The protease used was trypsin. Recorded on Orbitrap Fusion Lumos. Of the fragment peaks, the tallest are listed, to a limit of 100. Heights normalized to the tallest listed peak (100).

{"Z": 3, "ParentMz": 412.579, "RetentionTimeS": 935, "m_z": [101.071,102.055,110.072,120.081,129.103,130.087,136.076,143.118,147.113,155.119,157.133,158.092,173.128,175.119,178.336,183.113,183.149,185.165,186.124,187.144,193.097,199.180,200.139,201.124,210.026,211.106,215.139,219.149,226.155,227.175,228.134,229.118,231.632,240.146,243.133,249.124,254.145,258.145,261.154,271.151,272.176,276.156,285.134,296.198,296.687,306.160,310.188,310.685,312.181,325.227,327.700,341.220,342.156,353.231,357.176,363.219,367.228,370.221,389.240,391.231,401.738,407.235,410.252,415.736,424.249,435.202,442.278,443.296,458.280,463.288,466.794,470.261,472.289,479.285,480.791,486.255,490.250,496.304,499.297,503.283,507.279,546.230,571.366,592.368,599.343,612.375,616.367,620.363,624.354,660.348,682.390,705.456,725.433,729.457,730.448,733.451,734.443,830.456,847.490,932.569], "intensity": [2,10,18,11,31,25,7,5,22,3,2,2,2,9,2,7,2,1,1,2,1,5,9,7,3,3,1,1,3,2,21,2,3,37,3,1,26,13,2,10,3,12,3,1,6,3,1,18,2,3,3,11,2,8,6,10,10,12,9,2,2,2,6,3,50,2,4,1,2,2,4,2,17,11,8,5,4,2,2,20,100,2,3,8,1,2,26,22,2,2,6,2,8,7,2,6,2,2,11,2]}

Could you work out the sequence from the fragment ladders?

Neutral precursor mass: 1234.715 Da, from m/z 412.579 at charge 3+.

With water plus a proton (19.018) as the starting point, the y ladder from the C-terminus reads:
y1 147.113: +128.095 = K
y2 276.156: +129.043 = E
y3 389.240: +113.084 = L/I
y4 503.283: +114.043 = N
y5 616.367: +113.084 = L/I
y6 729.457: +113.090 = L/I
From the end of the y ladder to the whole peptide (MH+): 506.27 = an unassigned stretch

b ladder as read from the N-terminus, with a proton (1.007) as the base:
b2 271.151: +270.144 = maybe N + R; order not shown
b3 370.221: +99.070 = V
b4 507.279: +137.058 = H
b5 620.363: +113.084 = L/I
b6 733.451: +113.088 = L/I
b7 847.490: +114.039 = N
From the last b ion to the whole peptide (MH+, less water): 370.22 = an unassigned stretch

Result: (270.144 Da)VHLLNLEK, incomplete where a mass is shown. L stands for leucine or isoleucine, which have the same mass.

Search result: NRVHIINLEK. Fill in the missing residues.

NR weighs 270.144, for the gap of 270.144.
The whole peptide comes to 1234.715 Da, against 1234.715 measured.

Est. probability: 0.99
Peak identities: 102.055 immonium E, 110.072 immonium H, 129.103 y1-H2O, 130.087 y1-NH3, 147.113 y1, 199.180 II-CO internal, 200.139 IN-CO internal, 215.139 LE-CO internal, 227.175 II internal, 228.134 IN internal, 243.133 LE internal, 254.145 b4²⁺, 258.145 y2-H2O, 271.151 b2, 276.156 y2, 310.685 b5²⁺, 341.220 IIN internal, 357.176 NLE internal, 367.228 b6²⁺, 370.221 b3, 389.240 y3, 415.736 b7-NH3²⁺, 424.249 b7²⁺, 470.261 INLE internal, 479.285 a4, 480.791 b8²⁺, 486.255 y4-NH3, 490.250 b4-NH3, 503.283 y4, 507.279 b4, 592.368 a5, 599.343 y5-NH3, 616.367 y5, 620.363 b5, 705.456 a6, 729.457 y6, 733.451 b6, 847.490 b7